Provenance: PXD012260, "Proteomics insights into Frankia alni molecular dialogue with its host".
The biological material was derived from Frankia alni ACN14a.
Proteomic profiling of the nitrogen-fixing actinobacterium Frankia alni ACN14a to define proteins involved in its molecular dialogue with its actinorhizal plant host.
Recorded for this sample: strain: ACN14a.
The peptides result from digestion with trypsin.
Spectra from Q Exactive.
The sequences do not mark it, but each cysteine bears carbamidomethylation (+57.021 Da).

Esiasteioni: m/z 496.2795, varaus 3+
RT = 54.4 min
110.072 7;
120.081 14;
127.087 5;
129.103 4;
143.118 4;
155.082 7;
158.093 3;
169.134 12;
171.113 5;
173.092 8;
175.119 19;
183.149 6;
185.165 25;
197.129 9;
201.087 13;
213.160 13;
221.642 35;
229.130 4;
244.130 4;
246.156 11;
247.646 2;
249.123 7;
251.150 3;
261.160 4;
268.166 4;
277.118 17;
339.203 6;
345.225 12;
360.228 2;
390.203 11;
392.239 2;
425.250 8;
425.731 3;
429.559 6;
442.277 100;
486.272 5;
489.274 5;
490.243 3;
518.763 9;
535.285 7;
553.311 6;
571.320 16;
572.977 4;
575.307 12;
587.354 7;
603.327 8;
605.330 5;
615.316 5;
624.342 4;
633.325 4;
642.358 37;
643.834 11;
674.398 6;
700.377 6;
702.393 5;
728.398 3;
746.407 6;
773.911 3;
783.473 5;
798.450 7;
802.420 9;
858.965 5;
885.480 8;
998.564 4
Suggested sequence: VLFELSGVAEPVAR (0.99)
Monoisotopic mass: 1485.8191 Da | Precursor mass error: -1.7 ppm | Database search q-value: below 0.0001 | From protein: Large ribosomal subunit protein uL16 (rplP, Q0RRR4) | Location: 102-115 | Protein's organism: Frankia alni | Precursor neutral mass: 1485.817 Da
Peak labels:
175.119  y1
246.156  y2
345.225  y3
442.277  y4
221.642  y4++
571.320  y5
642.358  y6
798.450  y8
885.480  y9
998.564  y10
213.160  b2
360.228  b3
489.274  b4
746.407  b7
158.093  y1-NH3
229.130  y2-NH3
425.250  y4-NH3
553.311  y5-H2O
624.342  y6-H2O
728.398  b7-H2O
185.165  a2
143.118  internal-VA-CO
169.134  internal-PV-CO
171.113  internal-VA
173.092  internal-AE-CO
197.129  internal-PV
201.087  internal-AE
244.130  internal-SGV
249.123  internal-FE-CO
261.160  internal-LF
268.166  internal-PVA
277.118  internal-FE
390.203  internal-LFE
120.081  imm(F)
Probable co-eluting peptide: RFEGLVPVELLGR, 3+, precursor 495.62. Ions: b4 490.243, y5 587.354, b5 603.327, b6 702.393, y7 783.473